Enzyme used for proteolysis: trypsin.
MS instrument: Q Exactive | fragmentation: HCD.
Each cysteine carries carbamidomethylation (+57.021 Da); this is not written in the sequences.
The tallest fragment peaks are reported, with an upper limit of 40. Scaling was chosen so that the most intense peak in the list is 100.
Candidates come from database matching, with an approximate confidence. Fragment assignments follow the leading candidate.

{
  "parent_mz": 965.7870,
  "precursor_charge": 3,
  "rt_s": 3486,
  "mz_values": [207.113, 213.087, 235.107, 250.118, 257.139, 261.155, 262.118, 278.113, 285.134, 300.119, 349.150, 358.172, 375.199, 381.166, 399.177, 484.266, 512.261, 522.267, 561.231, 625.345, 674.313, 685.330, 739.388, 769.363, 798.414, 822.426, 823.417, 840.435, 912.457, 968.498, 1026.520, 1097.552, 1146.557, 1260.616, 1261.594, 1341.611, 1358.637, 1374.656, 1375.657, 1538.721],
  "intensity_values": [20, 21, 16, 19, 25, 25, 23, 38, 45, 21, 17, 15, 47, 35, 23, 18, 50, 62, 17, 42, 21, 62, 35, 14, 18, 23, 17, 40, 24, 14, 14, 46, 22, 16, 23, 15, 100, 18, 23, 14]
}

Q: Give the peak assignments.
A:
- 261.155: y2 +NK
- 375.199: y3 +N
- 522.267: y4 +F
- 685.330: y5 +Y
- 798.414: y6 +L
- 912.457: y7 +N
- 1146.557: y9 +SF
- 1261.594: y10 +D
- 1358.637: y11 +P
- 285.134: b2 +HF
- 399.177: b3 +N
- 512.261: b4 +I
- 625.345: b5 +L
- 739.388: b6 +N
- 840.435: b7 +T
- 1026.520: b8 +W
- 1097.552: b9 +A
- 1260.616: b10 +Y
- 1374.656: b11 +N
- 769.363: b12^2+ +Y
- 358.172: y3-NH3
- 1341.611: y11-NH3
- 381.166: b3-H2O
- 822.426: b7-H2O
- 257.139: a2
- 484.266: a4
- 207.113: internal AY-CO
- 213.087: internal PD
- 235.107: internal AY
- 250.118: internal YN-CO
- 262.118: internal FN
- 278.113: internal YN
- 300.119: internal PDS
- 349.150: internal AYN
- 561.231: internal PDSFN
- 674.313: internal PDSFNL
- 1375.657: b11 13C

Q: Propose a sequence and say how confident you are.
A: HFNILNTWAYNYPDSFNLYFNNK [99%]

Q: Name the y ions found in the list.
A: y2, y3, y4, y5, y6, y7, y9, y10 and y11.

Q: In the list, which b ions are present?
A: b2, b3, b4, b5, b6, b7, b8, b9, b10, b11 and b12.

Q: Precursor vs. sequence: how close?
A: With a calculated m/z of 965.7890, the error comes to -2.1 ppm.